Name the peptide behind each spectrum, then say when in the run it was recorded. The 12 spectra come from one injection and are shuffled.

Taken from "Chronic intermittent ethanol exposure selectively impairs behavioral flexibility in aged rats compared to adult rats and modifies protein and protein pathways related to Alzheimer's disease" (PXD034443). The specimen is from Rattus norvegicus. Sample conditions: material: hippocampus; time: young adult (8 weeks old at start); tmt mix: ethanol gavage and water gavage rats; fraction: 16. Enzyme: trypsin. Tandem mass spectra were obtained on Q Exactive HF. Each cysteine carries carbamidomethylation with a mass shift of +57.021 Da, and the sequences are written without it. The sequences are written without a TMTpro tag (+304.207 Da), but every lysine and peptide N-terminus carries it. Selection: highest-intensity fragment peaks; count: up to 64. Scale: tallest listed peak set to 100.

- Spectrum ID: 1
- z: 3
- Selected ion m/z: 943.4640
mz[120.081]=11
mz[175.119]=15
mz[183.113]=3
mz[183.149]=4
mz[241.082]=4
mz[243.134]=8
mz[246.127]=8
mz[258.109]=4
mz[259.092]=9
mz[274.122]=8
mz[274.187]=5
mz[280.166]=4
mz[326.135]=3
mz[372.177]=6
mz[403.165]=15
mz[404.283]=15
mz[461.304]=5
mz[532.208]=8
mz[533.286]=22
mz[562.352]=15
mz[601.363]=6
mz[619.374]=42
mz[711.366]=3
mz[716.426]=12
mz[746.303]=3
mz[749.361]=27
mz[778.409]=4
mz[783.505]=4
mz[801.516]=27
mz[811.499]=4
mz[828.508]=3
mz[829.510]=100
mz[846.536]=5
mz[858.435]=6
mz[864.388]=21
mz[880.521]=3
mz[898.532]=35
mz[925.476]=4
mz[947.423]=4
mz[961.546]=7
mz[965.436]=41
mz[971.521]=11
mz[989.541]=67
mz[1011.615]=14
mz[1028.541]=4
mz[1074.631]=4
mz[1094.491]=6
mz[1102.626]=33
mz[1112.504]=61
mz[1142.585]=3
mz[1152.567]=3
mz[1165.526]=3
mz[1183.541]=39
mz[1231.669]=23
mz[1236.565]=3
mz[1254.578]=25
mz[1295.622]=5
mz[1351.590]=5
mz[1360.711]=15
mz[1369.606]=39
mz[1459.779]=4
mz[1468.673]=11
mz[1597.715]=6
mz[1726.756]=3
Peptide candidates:
  VGTGPICLEEVDAAFTDTDCVVR - 0.99
Fragment annotation:
F immonium	120.081
y1	175.119
int. EE-H2O	241.082
int. LE	243.134
int. IC-CO	246.127
int. DAA	258.109
int. EE	259.092
int. IC	274.122
y2	274.187
int. LEE	372.177
int. CLE	403.165
b1	404.283
b2	461.304
int. CLEE	532.208
y4	533.286
b3	562.352
b4-H2O	601.363
b4	619.374
b5	716.426
y6	749.361
a6	801.516
b6-H2O	811.499
b6	829.510
y7	864.388
y8-H2O	947.423
a7	961.546
y8	965.436
b7	989.541
a8	1074.631
y9-H2O	1094.491
b8	1102.626
y9	1112.504
y10-H2O	1165.526
y10	1183.541
b9	1231.669
y11-H2O	1236.565
y11	1254.578
y12-H2O	1351.590
b10	1360.711
y12	1369.606
b11	1459.779
y13	1468.673
y14	1597.715
y15	1726.756
Recorded at 94.3 min

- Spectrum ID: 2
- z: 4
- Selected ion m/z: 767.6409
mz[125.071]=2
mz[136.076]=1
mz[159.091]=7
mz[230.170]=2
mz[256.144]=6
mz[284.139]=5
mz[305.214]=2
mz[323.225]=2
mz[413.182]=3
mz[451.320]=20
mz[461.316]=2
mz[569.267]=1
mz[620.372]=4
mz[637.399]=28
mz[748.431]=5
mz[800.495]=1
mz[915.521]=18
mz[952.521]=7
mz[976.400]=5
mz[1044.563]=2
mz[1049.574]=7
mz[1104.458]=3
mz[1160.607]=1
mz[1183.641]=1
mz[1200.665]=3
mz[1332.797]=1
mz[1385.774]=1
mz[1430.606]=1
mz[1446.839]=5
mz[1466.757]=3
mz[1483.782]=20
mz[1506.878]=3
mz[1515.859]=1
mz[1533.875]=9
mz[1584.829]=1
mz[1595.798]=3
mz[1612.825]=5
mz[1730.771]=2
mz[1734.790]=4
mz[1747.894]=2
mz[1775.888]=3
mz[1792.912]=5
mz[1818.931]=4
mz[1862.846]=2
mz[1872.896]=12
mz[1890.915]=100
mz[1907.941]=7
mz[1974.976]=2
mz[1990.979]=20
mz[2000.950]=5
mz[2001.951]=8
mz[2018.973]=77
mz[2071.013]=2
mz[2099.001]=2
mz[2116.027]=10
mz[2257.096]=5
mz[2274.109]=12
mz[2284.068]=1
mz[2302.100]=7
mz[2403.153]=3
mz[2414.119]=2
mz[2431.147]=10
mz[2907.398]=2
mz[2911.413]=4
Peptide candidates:
  RPLEDERPADEYDQPWEWK - 0.99
Fragment annotation:
Y immonium	136.076
W immonium	159.091
int. PW-CO	256.144
int. PW	284.139
whole tag	305.214
int. PWE	413.182
y1	451.320
b1	461.316
y2-NH3	620.372
y2	637.399
y3-H2O	748.431
b4	800.495
b5	915.521
y4	952.521
b6	1044.563
y5	1049.574
y6-NH3	1160.607
b7-NH3	1183.641
b7	1200.665
b10-NH3	1466.757
b10	1483.782
a11	1584.829
b11-NH3	1595.798
b11	1612.825
a12	1747.894
b12	1775.888
b13-H2O	1872.896
b13	1890.915
a14	1990.979
b14-H2O	2000.950
b14-NH3	2001.951
b14	2018.973
b15-NH3	2099.001
b15	2116.027
a16	2274.109
b16	2302.100
a17	2403.153
b17-NH3	2414.119
b17	2431.147
Recorded at 62.7 min

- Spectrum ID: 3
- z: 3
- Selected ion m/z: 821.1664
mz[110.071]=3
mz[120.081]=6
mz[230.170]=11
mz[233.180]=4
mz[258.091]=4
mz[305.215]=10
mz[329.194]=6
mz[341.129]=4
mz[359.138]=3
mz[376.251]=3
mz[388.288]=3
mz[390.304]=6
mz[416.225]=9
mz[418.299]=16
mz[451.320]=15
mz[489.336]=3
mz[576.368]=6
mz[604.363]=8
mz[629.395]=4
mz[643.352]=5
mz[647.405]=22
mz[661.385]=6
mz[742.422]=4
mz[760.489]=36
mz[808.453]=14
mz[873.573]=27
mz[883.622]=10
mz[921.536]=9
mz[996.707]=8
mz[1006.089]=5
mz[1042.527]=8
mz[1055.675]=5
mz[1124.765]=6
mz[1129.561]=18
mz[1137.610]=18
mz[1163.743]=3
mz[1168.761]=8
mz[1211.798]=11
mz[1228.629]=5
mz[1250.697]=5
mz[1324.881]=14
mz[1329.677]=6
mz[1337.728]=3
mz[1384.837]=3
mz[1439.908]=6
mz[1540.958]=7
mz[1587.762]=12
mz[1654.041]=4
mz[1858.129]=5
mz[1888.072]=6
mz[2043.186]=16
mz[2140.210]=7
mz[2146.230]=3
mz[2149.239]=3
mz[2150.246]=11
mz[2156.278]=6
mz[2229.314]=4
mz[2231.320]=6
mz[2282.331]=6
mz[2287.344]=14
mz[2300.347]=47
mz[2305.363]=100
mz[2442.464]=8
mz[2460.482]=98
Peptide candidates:
  IGEGFLTDLSQLKK - 0.99
Fragment annotation:
F immonium	120.081
whole tag	305.215
a1	390.304
b1	418.299
y1	451.320
a3	576.368
b3	604.363
b4	661.385
b5	808.453
y2	883.622
b6	921.536
y3	996.707
b13++	1006.089
y4	1124.765
b8	1137.610
y5	1211.798
b9	1250.697
y6	1324.881
b10	1337.728
y7	1439.908
y8	1540.958
y9	1654.041
y11	1858.129
Recorded at 88.0 min

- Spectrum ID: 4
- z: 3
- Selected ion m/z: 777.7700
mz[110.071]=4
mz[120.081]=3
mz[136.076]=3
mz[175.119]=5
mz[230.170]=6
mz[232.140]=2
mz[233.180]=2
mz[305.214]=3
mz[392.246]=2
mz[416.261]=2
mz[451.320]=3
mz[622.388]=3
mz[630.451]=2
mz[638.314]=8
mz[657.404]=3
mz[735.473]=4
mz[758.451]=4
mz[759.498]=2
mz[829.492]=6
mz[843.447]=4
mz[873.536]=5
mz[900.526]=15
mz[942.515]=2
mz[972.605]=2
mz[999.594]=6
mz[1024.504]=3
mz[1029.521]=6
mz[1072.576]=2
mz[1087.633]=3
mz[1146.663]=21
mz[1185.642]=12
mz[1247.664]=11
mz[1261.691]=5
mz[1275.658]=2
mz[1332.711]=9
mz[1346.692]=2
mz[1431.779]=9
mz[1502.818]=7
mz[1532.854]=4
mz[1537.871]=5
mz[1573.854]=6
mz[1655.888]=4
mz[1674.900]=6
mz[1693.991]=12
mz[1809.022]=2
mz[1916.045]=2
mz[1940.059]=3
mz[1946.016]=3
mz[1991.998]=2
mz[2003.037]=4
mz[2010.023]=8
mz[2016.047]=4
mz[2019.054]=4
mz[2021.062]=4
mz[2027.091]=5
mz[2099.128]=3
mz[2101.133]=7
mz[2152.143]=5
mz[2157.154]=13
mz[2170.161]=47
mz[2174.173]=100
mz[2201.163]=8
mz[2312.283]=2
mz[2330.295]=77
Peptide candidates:
  SMDKDFVAATIQAIGR - 0.99
Fragment annotation:
F immonium	120.081
y1	175.119
y2	232.140
whole tag	305.214
b1	392.246
y4	416.261
b3	638.314
y6	657.404
y7	758.451
y8	829.492
y9	900.526
y10	999.594
y11	1146.663
b5	1185.642
y12	1261.691
b6	1332.711
b7	1431.779
b8	1502.818
b9	1573.854
b10	1674.900
y13	1693.991
y14	1809.022
b12	1916.045
y15	1940.059
Recorded at 84.1 min

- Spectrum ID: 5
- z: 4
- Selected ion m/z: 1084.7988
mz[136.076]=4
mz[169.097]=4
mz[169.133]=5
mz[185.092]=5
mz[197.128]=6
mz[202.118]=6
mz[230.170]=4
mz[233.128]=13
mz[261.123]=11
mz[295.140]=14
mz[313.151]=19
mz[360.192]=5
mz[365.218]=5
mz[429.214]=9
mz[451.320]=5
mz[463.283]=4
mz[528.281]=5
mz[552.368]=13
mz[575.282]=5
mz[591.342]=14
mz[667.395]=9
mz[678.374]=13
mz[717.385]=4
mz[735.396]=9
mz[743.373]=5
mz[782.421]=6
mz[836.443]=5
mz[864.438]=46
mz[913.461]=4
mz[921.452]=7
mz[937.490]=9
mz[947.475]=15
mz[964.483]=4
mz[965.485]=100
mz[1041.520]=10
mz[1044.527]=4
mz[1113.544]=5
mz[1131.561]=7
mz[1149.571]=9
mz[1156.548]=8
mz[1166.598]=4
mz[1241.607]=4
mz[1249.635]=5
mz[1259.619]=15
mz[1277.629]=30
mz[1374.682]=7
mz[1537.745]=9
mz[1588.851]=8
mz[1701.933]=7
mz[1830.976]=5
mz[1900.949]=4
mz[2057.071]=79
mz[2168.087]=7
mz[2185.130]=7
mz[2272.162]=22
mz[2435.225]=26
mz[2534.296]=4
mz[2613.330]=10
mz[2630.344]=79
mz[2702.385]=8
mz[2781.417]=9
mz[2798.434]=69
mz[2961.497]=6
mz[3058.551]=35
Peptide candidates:
  SAGASGETPSQPYPAPVYSQPEELKDQMDDTK - 0.99
Fragment annotation:
Y immonium	136.076
int. PA	169.097
int. PV-CO	169.133
int. PS	185.092
int. PV	197.128
int. PY-CO	233.128
int. PY	261.123
int. PSQ-H2O	295.140
int. PSQ	313.151
int. PVY	360.192
int. PAPV	365.218
int. PYPA	429.214
y1	451.320
b2	463.283
int. PAPVY	528.281
y2	552.368
int. PVYSQ	575.282
b4	591.342
y3	667.395
b5	678.374
b6-H2O	717.385
b6	735.396
y4	782.421
a7	836.443
b7	864.438
y5	913.461
a8	937.490
b8-H2O	947.475
b8	965.485
y6	1041.520
b9-H2O	1044.527
b10-H2O	1131.561
b10	1149.571
y7	1156.548
a11	1249.635
b11-H2O	1259.619
b11	1277.629
b12	1374.682
b13	1537.745
y8	1588.851
y9	1701.933
y10	1830.976
y12	2057.071
y13-NH3	2168.087
y13	2185.130
y14	2272.162
y15	2435.225
y16	2534.296
y17-H2O	2613.330
y18	2702.385
y19-H2O	2781.417
Recorded at 69.6 min

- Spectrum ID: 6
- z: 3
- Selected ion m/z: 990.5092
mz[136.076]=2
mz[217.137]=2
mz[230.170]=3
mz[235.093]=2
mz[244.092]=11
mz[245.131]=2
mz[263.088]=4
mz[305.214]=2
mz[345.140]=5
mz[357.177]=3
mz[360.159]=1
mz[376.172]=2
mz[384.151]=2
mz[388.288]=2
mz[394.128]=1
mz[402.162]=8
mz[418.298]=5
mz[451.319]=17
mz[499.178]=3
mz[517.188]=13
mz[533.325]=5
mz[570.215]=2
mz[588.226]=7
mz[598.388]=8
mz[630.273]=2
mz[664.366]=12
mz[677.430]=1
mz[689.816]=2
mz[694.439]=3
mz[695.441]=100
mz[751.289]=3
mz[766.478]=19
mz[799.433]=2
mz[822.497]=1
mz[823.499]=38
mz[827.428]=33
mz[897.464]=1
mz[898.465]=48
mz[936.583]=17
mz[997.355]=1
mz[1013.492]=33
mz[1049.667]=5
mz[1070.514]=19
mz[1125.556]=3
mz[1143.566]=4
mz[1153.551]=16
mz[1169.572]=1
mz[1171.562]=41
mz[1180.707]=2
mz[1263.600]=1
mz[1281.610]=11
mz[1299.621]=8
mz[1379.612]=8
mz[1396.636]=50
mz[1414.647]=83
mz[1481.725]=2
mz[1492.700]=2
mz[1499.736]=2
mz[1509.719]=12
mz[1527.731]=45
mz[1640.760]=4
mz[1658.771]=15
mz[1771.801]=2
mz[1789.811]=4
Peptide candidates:
  IDMYADGTQDLMMMIIGAPFK - 0.99
Fragment annotation:
Y immonium	136.076
int. LM-CO	217.137
int. MM-CO	235.093
int. QD	244.092
int. LM	245.131
int. MM	263.088
whole tag	305.214
int. TQD	345.140
int. QDL	357.177
int. DLM	360.159
int. LMM	376.172
int. MMM	394.128
int. DGTQ	402.162
b1	418.298
y1	451.319
b2	533.325
y2	598.388
b3	664.366
y3-H2O	677.430
y3	695.441
y4	766.478
a4	799.433
y5	823.499
b4	827.428
b5	898.465
y6	936.583
b6	1013.492
y7	1049.667
b7	1070.514
a8	1143.566
b8-H2O	1153.551
b8	1171.562
y8	1180.707
b9-H2O	1281.610
b9	1299.621
b10-H2O	1396.636
b10	1414.647
a11	1499.736
b11-H2O	1509.719
b11	1527.731
b12-H2O	1640.760
b12	1658.771
b13-H2O	1771.801
b13	1789.811
Recorded at 107.0 min

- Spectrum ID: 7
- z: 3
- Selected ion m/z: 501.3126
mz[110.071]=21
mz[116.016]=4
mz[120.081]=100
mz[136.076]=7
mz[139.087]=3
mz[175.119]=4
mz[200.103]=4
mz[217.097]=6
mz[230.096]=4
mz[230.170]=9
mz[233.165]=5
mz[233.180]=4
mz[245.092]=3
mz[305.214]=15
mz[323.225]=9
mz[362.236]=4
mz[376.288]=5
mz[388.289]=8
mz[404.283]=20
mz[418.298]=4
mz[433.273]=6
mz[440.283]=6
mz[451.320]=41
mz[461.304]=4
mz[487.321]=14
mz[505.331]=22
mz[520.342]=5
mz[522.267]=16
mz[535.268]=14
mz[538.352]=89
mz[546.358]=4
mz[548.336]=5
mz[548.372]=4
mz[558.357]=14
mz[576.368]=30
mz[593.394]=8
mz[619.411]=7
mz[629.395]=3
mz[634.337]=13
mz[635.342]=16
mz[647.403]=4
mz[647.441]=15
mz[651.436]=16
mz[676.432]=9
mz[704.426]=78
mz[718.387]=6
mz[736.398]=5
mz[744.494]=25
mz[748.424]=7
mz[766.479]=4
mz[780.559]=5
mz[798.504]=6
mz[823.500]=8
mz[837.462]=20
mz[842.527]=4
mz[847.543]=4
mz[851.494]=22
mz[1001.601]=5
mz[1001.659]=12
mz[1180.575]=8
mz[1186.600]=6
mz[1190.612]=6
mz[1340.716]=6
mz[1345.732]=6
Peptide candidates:
  VTAQFISK - 0.99
Fragment annotation:
F immonium	120.081
int. AQ	200.103
whole tag	305.214
a1	376.288
b1	404.283
y1	451.320
b2-H2O	487.321
b2	505.331
y2-H2O	520.342
y2	538.352
a3	548.372
b3-H2O	558.357
b3	576.368
y3	651.436
a4	676.432
b4	704.426
y4	798.504
a5	823.500
b5	851.494
Recorded at 63.1 min

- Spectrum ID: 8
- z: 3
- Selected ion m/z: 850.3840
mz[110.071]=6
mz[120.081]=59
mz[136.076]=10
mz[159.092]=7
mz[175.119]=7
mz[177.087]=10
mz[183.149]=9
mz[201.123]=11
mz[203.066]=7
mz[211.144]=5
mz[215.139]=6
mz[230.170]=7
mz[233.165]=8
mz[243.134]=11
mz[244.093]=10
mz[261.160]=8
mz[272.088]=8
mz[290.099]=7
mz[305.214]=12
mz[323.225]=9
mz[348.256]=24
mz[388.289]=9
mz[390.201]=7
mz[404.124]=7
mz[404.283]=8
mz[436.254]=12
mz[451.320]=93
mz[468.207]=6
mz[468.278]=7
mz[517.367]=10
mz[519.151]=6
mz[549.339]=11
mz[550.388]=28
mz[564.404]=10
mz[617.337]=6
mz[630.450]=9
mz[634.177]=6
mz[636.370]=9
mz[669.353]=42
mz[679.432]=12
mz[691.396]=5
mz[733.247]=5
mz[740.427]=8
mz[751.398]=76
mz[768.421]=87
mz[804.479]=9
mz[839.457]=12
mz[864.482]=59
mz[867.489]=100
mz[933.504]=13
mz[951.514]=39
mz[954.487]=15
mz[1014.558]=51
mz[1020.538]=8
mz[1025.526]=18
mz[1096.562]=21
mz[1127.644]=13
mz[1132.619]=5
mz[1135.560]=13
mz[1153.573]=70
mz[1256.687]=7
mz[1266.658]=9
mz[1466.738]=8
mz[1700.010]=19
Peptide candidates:
  MISDISSDIEALGCSMDQDSA - 0.99
Fragment annotation:
y2	177.087
int. SSD-H2O	272.088
int. SSD	290.099
whole tag	305.214
b1	436.254
b2	549.339
b3	636.370
b4	751.398
b5	864.482
b6-H2O	933.504
b6	951.514
b7-H2O	1020.538
b8-H2O	1135.560
b8	1153.573
b9	1266.658
b11	1466.738
Recorded at 106.1 min

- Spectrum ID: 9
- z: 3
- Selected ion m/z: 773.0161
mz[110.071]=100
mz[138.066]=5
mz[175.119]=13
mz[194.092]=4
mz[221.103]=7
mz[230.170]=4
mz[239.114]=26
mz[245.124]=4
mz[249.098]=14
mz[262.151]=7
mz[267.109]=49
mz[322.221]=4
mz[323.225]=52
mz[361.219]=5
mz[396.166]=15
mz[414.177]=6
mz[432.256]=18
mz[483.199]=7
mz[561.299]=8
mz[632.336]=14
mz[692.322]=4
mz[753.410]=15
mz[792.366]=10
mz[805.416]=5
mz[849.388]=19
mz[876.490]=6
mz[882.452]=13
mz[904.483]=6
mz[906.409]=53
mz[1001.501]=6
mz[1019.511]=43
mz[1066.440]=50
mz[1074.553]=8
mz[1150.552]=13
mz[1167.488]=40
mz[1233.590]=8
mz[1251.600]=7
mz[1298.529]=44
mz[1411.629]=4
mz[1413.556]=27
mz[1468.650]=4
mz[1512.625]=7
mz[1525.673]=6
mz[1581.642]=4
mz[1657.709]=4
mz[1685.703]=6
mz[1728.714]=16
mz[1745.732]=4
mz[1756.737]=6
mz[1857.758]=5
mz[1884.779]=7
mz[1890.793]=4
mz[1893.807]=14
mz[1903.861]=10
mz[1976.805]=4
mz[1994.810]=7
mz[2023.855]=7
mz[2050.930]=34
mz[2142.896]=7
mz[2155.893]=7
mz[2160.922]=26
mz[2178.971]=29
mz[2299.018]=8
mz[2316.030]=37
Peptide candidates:
  HEFSVDMTCGGCAEAVSR - 0.99
Fragment annotation:
H immonium	110.071
y1	175.119
y2-NH3	245.124
y2	262.151
y3	361.219
y4	432.256
y5	561.299
y6	632.336
y7	792.366
b4	805.416
y8	849.388
a5	876.490
b5	904.483
y9	906.409
b6-H2O	1001.501
b6	1019.511
y10	1066.440
b7	1150.552
y11	1167.488
b8-H2O	1233.590
b8	1251.600
y12	1298.529
b9	1411.629
y13	1413.556
b10	1468.650
y14	1512.625
b11	1525.673
y15-H2O	1581.642
a12	1657.709
b12	1685.703
y16-H2O	1728.714
b13	1756.737
y17-H2O	1857.758
Recorded at 37.9 min

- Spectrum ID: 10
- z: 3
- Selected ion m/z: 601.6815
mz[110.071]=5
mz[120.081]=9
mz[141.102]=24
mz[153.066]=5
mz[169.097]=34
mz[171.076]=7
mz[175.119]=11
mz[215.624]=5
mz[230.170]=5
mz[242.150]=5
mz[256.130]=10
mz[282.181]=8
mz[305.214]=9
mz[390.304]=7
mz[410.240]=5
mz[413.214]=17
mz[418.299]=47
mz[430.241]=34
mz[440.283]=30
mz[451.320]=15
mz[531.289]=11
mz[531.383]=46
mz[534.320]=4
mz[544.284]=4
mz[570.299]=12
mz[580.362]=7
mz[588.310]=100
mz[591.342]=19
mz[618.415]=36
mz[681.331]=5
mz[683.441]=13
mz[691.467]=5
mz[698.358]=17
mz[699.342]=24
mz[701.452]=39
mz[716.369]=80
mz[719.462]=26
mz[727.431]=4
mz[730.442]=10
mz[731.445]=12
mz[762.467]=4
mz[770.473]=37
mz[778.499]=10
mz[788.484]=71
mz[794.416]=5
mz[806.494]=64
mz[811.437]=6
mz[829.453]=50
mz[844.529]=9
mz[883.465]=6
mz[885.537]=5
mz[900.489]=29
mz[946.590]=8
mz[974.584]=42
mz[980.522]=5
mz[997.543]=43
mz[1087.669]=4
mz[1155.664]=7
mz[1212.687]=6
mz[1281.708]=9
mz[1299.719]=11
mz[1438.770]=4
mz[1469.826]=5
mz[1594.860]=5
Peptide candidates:
  LLSTSPALQGTPASR - 0.99
Fragment annotation:
int. PA-CO	141.102
int. PA	169.097
y1	175.119
y4++	215.624
int. LQ	242.150
int. SPA	256.130
int. PAL	282.181
whole tag	305.214
a1	390.304
int. PALQ	410.240
y4-NH3	413.214
b1	418.299
y4	430.241
y5	531.289
b2	531.383
y6-H2O	570.299
y6	588.310
b3	618.415
a4	691.467
y7-H2O	698.358
y7-NH3	699.342
b4-H2O	701.452
y7	716.369
b4	719.462
a5	778.499
b5-H2O	788.484
b5	806.494
y8-H2O	811.437
y8	829.453
y9-NH3	883.465
b6-H2O	885.537
y9	900.489
a7	946.590
b7	974.584
y10-NH3	980.522
y10	997.543
b8	1087.669
Recorded at 64.1 min

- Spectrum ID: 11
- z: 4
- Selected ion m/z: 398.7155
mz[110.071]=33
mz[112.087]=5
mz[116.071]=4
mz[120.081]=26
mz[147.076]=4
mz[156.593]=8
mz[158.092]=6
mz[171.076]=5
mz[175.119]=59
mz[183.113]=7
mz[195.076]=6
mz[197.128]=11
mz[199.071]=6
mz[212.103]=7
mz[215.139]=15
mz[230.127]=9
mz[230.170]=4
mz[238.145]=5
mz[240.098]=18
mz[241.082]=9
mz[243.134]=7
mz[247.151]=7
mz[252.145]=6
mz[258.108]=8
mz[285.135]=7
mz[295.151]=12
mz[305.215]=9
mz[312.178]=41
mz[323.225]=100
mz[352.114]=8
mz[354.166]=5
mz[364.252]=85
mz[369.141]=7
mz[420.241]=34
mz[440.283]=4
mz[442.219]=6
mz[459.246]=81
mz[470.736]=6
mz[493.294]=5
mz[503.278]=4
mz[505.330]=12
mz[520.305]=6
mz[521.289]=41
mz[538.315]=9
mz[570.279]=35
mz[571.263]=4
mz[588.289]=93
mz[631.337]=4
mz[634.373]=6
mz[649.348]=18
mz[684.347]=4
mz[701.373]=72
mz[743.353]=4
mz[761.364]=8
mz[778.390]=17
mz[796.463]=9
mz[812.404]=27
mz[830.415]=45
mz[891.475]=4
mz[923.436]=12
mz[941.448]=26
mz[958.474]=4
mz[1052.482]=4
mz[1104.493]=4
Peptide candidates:
  LSEQELEFHR - 0.99
Fragment annotation:
H immonium	110.071
R-NH3 immonium	112.087
F immonium	120.081
y2++	156.593
y1-NH3	158.092
y1	175.119
int. EL-CO	215.139
y3++	230.127
int. EQ-H2O	240.098
int. EL	243.134
int. EQ	258.108
int. FH	285.135
y2-NH3	295.151
whole tag	305.215
y2	312.178
y3-NH3	442.219
y3	459.246
y7-H2O++	470.736
b2	505.330
y4-H2O	570.279
y4-NH3	571.263
y4	588.289
b3	634.373
y5-NH3	684.347
y5	701.373
y6-H2O	812.404
y6	830.415
b5	891.475
y7-NH3	941.448
y7	958.474
Recorded at 31.8 min

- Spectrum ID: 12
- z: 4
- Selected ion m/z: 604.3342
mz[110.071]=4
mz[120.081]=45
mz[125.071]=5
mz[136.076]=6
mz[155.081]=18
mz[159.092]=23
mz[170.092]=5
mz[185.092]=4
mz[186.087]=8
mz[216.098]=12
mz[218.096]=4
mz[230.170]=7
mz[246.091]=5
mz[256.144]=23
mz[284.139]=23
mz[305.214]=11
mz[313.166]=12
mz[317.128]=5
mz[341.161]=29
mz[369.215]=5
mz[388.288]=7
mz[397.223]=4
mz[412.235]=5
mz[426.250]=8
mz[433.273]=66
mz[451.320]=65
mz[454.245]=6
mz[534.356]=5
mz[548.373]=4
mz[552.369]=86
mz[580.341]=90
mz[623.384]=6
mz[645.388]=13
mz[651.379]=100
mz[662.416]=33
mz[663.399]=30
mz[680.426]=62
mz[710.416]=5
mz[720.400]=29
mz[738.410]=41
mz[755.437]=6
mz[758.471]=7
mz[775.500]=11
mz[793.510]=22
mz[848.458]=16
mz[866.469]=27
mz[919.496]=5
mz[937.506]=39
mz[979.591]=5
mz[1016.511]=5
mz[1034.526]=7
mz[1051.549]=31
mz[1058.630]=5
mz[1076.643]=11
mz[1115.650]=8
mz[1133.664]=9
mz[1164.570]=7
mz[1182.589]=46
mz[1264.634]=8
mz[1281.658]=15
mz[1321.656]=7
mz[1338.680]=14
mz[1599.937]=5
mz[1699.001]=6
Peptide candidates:
  QFASQANMVGPWIQTK - 0.99
Fragment annotation:
F immonium	120.081
int. GP	155.081
W immonium	159.092
int. AN	186.087
int. SQ	216.098
int. NM-CO	218.096
int. NM	246.091
int. PW-CO	256.144
int. PW	284.139
whole tag	305.214
int. ANM	317.128
int. GPW	341.161
int. PWI	397.223
b1	433.273
y1	451.320
int. GPWI	454.245
y2-H2O	534.356
y2	552.369
b2	580.341
a3	623.384
b3	651.379
y3-H2O	662.416
y3-NH3	663.399
y3	680.426
a4	710.416
b4-H2O	720.400
b4	738.410
y4-H2O	775.500
y4	793.510
b5-H2O	848.458
b5	866.469
b6-H2O	919.496
b6	937.506
y5	979.591
b7-NH3	1034.526
b7	1051.549
y6-H2O	1058.630
y6	1076.643
y7-H2O	1115.650
y7	1133.664
b8-H2O	1164.570
b8	1182.589
b9-NH3	1264.634
b9	1281.658
b10-NH3	1321.656
b10	1338.680
Recorded at 81.0 min